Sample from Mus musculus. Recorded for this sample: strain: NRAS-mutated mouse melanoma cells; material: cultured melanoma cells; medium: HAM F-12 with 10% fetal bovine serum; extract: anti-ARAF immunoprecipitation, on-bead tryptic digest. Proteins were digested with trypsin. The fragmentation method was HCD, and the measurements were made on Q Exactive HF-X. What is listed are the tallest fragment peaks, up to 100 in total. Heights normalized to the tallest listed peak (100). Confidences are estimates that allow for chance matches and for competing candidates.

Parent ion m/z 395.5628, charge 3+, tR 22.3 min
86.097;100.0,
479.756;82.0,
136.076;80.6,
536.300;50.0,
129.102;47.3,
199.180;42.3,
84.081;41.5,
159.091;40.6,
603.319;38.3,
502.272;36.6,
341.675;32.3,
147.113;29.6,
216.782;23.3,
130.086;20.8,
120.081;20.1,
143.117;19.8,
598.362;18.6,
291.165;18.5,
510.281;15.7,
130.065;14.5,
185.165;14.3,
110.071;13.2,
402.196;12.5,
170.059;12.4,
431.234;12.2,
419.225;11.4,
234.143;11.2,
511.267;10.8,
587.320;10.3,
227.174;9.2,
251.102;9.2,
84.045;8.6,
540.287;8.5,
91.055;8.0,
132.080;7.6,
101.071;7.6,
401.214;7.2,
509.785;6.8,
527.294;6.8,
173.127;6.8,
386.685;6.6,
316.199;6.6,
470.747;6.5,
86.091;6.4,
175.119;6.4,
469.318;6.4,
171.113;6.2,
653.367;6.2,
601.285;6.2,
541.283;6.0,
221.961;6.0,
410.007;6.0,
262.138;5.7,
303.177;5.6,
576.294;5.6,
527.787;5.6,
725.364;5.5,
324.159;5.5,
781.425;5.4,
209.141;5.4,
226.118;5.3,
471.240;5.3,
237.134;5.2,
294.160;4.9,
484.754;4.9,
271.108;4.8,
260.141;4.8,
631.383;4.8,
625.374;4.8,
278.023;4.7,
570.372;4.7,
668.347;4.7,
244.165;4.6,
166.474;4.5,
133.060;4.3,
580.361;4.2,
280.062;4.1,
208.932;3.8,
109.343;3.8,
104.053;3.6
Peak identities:
147.113	y1+ +K
234.143	y2+ +S
291.165	y3+ +G
419.225	y4+ +Q
587.320	y6+ +PA
294.160	y6++
479.756	y9++ +TRN
536.300	y10++ +L
227.174	b2+ +LL
598.362	b5+ +TRN
129.102	y1-H2O+
130.086	y1-NH3+
401.214	y4-H2O+
402.196	y4-NH3+
470.747	y9-H2O++
471.240	y9-NH3++
527.294	y10-H2O++
527.787	y10-NH3++
580.361	b5-H2O+
511.267	b10-NH3++
199.180	a2+
570.372	a5+
84.045	immonium Q-NH3
84.081	immonium K-NH3
86.097	immonium L/I
101.071	immonium Q
Hits: {"LLTRNPAQGSK": "99%"}
Error: -0.6 ppm | Source protein: Pyrroline-5-carboxylate reductase 2 (Pycr2, Q922Q4) | Residues whose order the peaks leave open: T3-N5, P6-A7